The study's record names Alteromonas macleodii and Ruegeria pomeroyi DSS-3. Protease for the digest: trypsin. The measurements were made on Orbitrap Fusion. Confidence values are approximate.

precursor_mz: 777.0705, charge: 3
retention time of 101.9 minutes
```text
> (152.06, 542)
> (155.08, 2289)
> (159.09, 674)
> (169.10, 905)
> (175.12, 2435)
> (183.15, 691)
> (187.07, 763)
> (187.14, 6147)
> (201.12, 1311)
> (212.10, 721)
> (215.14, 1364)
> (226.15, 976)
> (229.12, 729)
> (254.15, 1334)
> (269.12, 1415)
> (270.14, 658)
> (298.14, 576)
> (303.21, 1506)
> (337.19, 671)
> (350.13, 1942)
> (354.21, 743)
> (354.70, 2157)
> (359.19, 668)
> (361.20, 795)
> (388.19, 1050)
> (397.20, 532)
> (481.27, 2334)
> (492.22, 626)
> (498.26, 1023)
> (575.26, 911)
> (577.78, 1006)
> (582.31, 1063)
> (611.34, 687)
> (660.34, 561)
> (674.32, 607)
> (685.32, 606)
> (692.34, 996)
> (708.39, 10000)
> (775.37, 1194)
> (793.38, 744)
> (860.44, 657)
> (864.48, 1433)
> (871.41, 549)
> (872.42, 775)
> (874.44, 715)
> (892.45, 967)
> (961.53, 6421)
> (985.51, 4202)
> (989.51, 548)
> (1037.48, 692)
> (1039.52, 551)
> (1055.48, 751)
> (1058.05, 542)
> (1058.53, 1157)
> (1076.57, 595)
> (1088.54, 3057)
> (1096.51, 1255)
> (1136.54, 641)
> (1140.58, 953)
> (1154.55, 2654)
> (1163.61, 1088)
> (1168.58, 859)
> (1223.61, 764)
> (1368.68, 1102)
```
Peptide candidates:
#1 TLPAGEHTVTVFDPGVPLHWR 99%
PTMs: none | Chemical formula: C108H161N29O29 | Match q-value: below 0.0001 | Protein: Dihydroorotase (pyrC, Q5LQ43) | Residues whose order the peaks leave open: T1-L2, P3-F12, G15-V16
Labelled peaks:
y5	708.39
y8	961.53
a2	187.14
y1	175.12
y8^2+	481.27
internal PG	155.08
y5^2+	354.70
y7	864.48
b2	215.14
internal PGV	254.15
internal TV	201.12
b13	1368.68
y3	498.26
internal PA	169.10
y2	361.20
internal GE	187.07
y4	611.34
W immonium	159.09
internal PAGEH	492.22
y9	1076.57
b10-18	989.51
y19^2+	1058.05